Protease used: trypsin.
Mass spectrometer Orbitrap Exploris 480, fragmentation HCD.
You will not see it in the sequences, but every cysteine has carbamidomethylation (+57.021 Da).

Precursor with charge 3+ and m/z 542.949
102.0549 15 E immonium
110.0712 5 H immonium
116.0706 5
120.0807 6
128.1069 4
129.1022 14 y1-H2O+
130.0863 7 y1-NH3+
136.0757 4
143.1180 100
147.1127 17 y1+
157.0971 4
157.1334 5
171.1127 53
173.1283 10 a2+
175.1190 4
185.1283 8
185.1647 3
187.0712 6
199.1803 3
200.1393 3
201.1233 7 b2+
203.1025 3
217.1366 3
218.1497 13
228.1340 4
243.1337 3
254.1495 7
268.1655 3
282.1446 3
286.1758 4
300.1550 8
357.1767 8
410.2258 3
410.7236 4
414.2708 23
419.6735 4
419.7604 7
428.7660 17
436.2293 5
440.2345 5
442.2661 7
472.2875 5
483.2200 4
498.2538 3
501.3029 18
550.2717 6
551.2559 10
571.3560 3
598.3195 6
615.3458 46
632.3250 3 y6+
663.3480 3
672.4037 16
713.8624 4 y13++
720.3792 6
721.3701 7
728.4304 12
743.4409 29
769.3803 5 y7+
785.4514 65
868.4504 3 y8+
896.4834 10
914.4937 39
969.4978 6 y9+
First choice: VTTQN[+0.9840]LTVHAVDAEK
Match probability: 0.50
Other contenders: VTTQ[+0.9840]NLTVHAVDAEK 0.35
The site of the modification is ambiguous.